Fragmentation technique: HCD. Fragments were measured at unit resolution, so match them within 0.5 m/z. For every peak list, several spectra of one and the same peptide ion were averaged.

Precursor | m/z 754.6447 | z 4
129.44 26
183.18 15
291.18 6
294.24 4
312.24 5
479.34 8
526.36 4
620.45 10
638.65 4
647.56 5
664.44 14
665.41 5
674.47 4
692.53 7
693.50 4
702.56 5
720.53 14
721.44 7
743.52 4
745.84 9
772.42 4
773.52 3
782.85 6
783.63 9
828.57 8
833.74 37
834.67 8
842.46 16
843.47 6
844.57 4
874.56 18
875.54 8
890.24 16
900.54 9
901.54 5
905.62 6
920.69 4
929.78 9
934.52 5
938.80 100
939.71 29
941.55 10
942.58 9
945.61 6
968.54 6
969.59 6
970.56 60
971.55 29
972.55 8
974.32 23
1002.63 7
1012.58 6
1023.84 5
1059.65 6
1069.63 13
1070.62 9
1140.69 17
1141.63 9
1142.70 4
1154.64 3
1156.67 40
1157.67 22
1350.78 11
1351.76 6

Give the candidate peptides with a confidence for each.
KPPEMTSGAAVAPLTTIGHPNAPIGQSTSGK - 0.99

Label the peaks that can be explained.
y3 = 291.18, y5 = 479.34, y7 = 664.44, y9 = 874.56, y10 = 945.61, y11 = 1059.65, y12 = 1156.67, y16^2 = 782.85, y18^2 = 890.24, y19^2 = 938.80, y20^2 = 974.32, y21^2 = 1023.84, b8 = 828.57, b10 = 970.56, b11 = 1069.63, b12 = 1140.69, y19-18^2 = 929.78, y17^2 or b17^2 = 833.74, y14 or b14 = 1350.78, y7 isotope = 665.41, y9 isotope = 875.54, b10 isotope = 971.55, b11 isotope = 1070.62, b12 isotope = 1141.63, y12 isotope = 1157.67